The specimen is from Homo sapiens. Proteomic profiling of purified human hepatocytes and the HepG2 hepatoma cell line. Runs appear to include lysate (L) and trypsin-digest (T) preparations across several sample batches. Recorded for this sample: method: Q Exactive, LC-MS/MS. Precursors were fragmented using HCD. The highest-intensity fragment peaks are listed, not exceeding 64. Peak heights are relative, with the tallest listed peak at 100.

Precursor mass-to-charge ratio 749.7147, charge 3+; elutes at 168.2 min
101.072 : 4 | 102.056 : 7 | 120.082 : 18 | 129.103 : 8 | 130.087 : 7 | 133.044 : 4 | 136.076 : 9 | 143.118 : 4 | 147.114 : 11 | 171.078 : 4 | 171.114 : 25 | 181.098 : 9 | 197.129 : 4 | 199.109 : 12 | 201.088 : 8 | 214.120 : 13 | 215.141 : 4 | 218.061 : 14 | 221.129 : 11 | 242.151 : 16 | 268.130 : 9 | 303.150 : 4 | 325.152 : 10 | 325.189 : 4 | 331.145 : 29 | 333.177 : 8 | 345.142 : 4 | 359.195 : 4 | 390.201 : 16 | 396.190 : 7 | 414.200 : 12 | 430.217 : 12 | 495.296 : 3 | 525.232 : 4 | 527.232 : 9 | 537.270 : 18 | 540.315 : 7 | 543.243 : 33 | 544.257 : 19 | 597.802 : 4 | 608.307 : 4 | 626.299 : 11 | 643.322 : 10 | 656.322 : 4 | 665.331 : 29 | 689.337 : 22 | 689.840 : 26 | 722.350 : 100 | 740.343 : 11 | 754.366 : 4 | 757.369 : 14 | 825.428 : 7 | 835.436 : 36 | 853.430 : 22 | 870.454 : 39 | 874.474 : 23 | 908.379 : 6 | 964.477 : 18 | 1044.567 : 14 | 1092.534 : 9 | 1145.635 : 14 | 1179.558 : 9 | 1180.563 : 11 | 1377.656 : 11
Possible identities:
1) C(+57.02)GIVNVNIPTSGAEIGGAFGGEK | very strong, 99%
Molecular formula: C96H155N27O33S | Mass error: +9.8 ppm | Backbone bonds with an ion: 17 of 22 | From protein: Alpha-aminoadipic semialdehyde dehydrogenase (ALDH7A1, P49419) | Position in protein: 478-500 | Taxon: Homo sapiens | Neutral mass: 2246.122 Da
Annotation: 147.11 = y1, 333.18 = y3, 390.20 = y4, 537.27 = y5, 608.31 = y6, 665.33 = y7, 722.35 = y8, 835.44 = y9, 964.48 = y10, 1092.53 = y12, 689.34 = y15^2, 218.06 = b2, 331.15 = b3, 430.22 = b4, 544.26 = b5, 643.32 = b6, 757.37 = b7, 870.45 = b8, 129.10 = y1-18, 130.09 = y1-17, 527.23 = b5-17, 626.30 = b6-17, 740.34 = b7-17, 853.43 = b8-17, 133.04 = a1, 303.15 = a3, 143.12 = int(GI-28), 171.11 = int(GI), 181.10 = int(PT-18), 199.11 = int(PT), 201.09 = int(AE), 214.12 = int(VN), 325.19 = int(NIP), 345.14 = int(SGAE), 414.20 = int(PTSGA), 543.24 = int(PTSGAE), 102.06 = imm. E, 120.08 = imm. F, 689.84 = y15^2 isotope